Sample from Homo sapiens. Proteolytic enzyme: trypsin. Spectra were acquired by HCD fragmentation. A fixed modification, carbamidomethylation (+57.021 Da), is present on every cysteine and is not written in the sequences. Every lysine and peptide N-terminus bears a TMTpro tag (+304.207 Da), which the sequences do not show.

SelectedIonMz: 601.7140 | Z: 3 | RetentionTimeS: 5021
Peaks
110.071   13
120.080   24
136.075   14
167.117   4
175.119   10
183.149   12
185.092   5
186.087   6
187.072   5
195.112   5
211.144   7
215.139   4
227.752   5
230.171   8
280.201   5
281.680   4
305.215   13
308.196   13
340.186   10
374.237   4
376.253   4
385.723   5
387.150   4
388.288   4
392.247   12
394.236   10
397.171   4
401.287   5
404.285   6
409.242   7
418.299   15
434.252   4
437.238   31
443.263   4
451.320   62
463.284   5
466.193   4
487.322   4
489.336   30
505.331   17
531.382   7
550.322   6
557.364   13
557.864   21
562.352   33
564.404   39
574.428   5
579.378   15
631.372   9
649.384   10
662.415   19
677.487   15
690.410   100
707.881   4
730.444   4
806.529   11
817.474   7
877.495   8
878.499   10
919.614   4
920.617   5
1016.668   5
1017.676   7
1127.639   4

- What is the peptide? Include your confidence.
  SLGQPPLELLK (high, 99%)

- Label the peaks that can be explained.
  451.320 (y1), 564.404 (y2), 677.487 (y3), 806.529 (y4), 919.614 (y5), 1016.668 (y6), 557.364 (y7++), 392.247 (b1), 505.331 (b2), 562.352 (b3), 690.410 (b4), 487.322 (b2-H2O), 662.415 (a4), 167.117 (int(PP-CO)), 183.149 (int(PL-CO)), 186.087 (int(GQ)), 195.112 (int(PP)), 211.144 (int(PL)), 308.196 (int(PPL)), 340.186 (int(PLE)), 437.238 (int(PPLE)), 550.322 (int(PPLEL)), 305.215 (intact tag), 920.617 (y5 iso1)